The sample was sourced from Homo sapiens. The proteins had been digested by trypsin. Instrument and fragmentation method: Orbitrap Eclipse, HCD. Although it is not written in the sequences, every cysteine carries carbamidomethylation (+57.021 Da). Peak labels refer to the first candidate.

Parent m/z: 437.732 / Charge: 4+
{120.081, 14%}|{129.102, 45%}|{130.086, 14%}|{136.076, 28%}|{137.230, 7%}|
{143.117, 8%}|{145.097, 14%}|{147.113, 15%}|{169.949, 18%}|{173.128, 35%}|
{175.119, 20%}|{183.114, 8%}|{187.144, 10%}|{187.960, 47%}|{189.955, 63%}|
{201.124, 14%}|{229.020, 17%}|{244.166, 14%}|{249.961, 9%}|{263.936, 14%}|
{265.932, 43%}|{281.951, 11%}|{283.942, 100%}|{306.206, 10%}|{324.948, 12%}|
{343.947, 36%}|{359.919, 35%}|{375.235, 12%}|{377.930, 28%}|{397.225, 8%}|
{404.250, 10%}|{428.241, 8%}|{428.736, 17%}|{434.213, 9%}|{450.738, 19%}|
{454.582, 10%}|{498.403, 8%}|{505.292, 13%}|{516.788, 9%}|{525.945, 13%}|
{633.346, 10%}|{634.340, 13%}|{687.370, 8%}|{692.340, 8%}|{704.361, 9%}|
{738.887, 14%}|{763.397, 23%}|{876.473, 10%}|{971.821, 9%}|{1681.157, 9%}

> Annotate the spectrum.
y1 +K (147.113), y4 +SGL (404.250), y5 +T (505.292), y6 +E (634.340), y8 +LE (876.473), y12^3+ (454.582), y13^2+ +D (738.887), y14^3+ +V (525.945), y1-H2O (129.102), y1-NH3 (130.086), a2 (145.097), a3 (244.166)

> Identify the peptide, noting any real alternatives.
ATVDNKDKLEETSGLK
Confidence: secure, 99%

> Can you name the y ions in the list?
y1, y4, y5, y6, y8, y12, y13 and y14.

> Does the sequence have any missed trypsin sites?
Yes; the enzyme missed 2, after K6 and K8.